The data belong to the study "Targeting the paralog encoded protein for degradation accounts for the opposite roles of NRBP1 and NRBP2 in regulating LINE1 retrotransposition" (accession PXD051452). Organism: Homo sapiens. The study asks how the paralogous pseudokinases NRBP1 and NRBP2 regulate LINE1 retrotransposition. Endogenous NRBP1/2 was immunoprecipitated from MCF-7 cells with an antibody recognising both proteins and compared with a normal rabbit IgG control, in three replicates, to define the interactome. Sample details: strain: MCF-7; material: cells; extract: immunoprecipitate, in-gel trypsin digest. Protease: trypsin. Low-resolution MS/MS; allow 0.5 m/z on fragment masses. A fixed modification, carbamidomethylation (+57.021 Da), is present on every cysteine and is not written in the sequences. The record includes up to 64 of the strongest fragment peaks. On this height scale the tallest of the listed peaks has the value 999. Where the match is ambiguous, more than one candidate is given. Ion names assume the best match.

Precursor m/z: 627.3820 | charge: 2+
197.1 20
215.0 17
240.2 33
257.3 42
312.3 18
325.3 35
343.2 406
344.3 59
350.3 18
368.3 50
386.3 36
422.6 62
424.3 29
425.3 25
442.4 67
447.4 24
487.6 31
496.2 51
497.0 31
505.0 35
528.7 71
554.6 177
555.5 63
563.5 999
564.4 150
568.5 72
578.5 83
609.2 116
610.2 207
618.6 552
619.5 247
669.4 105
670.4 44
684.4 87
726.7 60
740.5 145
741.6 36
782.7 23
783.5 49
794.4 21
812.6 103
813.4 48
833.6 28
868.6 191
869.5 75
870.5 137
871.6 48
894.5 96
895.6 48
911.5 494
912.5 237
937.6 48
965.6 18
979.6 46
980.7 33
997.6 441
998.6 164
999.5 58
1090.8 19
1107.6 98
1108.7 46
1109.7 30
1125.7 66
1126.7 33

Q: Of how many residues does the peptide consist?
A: A total of 11 residues.

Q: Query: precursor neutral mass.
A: In daltons, 1252.749, from (m/z − 1.00728) × 2.

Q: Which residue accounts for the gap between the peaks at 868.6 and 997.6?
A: The gap amounts to 129.0; the matching residue is glutamate (E) at residue mass 129.0.

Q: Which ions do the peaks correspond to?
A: b2-NH3 240.2; b2 257.3; y3-H2O 325.3; y3 343.2; b3-H2O 368.3; b3 386.3; y4-H2O 424.3; y4 442.4; b4-H2O 496.2; b10²⁺ or y10-H2O²⁺ 554.6; y10²⁺ 563.5; parent-H2O²⁺ 618.6; y6 669.4; y6 iso1 670.4; b6 684.4; y7 740.5; y7 iso1 741.6; b7-H2O 794.4; b7 812.6; b7 iso1 813.4; y8 868.6; y8 iso1 869.5; b8-NH3 894.5; b8-NH3 iso1 895.6; b8 911.5; b8 iso1 912.5; y9-H2O 979.6; y9-H2O iso1 980.7; y9 997.6; y9 iso1 998.6; b10 1107.6; y10 1125.7; y10 iso1 1126.7

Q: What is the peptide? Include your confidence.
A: KKEQAVQVPVK [99%]

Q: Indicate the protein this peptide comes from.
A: Protein PRRC2B (PRRC2B, Q5JSZ5), residues 1580 to 1590.

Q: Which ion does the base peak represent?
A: The signal at m/z 563.5 corresponds to y10²⁺, namely the last 10 residues (KEQAVQVPVK), charge 2+.

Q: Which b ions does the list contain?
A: b2, b3, b6, b7, b8 and b10.